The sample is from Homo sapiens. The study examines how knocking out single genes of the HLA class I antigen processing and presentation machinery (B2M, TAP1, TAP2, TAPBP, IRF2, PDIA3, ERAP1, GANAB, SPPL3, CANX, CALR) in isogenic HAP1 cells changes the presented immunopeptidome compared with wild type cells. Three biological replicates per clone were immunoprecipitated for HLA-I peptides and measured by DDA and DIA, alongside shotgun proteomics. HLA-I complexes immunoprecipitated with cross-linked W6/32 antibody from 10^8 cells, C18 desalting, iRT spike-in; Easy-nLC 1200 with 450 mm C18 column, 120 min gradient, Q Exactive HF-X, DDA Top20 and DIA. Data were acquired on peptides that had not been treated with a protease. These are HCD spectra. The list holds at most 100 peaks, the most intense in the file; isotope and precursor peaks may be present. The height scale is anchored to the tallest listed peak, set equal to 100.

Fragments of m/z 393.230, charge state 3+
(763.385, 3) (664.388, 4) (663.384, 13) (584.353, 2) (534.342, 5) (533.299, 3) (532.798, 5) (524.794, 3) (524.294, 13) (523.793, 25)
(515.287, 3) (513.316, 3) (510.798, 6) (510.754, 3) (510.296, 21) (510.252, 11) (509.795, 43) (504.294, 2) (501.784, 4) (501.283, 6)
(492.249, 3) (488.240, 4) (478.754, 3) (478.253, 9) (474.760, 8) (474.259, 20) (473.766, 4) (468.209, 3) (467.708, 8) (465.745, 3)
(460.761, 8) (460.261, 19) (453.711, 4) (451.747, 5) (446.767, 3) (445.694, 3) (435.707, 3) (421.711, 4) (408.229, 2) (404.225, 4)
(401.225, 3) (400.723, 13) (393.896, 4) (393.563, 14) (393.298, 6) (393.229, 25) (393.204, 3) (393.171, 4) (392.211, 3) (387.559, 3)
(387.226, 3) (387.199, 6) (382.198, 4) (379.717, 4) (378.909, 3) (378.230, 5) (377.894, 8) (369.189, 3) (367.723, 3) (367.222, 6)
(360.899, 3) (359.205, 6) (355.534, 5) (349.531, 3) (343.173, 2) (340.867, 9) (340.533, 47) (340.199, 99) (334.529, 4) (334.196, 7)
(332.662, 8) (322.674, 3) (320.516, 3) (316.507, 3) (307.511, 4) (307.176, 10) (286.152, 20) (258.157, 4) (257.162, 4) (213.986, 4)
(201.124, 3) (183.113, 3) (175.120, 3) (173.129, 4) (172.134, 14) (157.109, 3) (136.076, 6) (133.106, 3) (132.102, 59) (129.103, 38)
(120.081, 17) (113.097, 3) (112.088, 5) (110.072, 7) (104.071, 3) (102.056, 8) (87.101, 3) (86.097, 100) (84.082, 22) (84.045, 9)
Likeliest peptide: RETKERFVL
Match confidence: firm, 99%
Other possibilities: none in contention
Mods: none | Chemical formula: C52H88N16O15 | Calculated monoisotopic mass: 1176.6615 Da | Cleavages seen: 7 of 8 | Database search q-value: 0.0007 | Protein: Protocadherin Fat 4 (FAT4, Q6V0I7) | Location: 2324-2332 | Taxon: Homo sapiens | Precursor neutral mass: 1176.668 Da | Order taken from the database: R1-E2
Annotation: 84.045 E-H2O immonium, 84.082 K-NH3 immonium, 86.097 L/I immonium, 87.101 L/I immonium isotope, 102.056 E immonium, 112.088 R-NH3 immonium, 120.081 F immonium, 132.102 y1, 133.106 y1 isotope, 258.157 a2, 286.152 b2, 322.674 b5++, 359.205 a3, 369.189 b3-H2O, 387.199 b3, 387.226 parent-H2O+++, 387.559 parent-H2O+++ isotope, 393.229 parent+++, 393.563 parent+++ isotope, 393.896 parent+++ 2nd isotope, 400.723 b6++, 401.225 b6++ isotope, 446.767 y7++, 465.745 b7-NH3++, 474.259 b7++, 474.760 b7++ isotope, 488.240 int ETKE, 523.793 b8++, 524.294 b8++ isotope, 524.794 b8++ 2nd isotope, 534.342 y4, 663.384 y5, 664.388 y5 isotope